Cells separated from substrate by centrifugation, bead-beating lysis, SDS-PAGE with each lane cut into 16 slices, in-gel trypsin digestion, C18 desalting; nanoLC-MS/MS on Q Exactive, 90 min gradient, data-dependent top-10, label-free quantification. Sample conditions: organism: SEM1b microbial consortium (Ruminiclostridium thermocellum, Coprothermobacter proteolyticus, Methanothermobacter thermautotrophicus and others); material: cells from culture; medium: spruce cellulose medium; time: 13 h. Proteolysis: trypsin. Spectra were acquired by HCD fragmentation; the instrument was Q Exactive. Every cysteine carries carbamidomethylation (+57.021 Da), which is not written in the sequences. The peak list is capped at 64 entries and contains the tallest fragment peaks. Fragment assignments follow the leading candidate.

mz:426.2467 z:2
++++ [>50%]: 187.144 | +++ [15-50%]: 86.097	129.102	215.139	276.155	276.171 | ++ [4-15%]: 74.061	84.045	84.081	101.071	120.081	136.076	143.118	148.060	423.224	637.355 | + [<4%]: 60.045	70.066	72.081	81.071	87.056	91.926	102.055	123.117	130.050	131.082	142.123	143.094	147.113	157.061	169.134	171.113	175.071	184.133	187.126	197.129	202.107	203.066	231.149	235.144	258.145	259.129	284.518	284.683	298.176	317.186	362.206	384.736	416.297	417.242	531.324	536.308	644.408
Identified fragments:
- 187.144: a2
- 215.139: b2
- 86.097: immonium L/I
- 276.171: FK internal
- 276.155: y2
- 74.061: a1
- 423.224: y3
- 120.081: immonium F
- 637.355: y5
- 84.081: immonium K-NH3
- 148.060: y1
- 84.045: immonium E-H2O
- 102.055: immonium E
- 259.129: y2-NH3
- 362.206: TLF internal
- 536.308: y4
- 298.176: b3-H2O
- 130.050: y1-H2O
- 197.129: b2-H2O
- 258.145: y2-H2O
- 417.242: precursor-H2O^2
Best hit: TLTLFKE
Chance of being right: 99%
Modified residues: none; Chemical formula: C40H66N8O12; Monoisotopic mass: 850.4800 Da; Matched intensity: 71%; Backbone bonds with an ion: 5 of 6; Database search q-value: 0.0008; Source protein: Thymidine kinase (tdk, B5Y8S5); Taxon: Coprothermobacter proteolyticus; Precursor neutral mass: 850.479 Da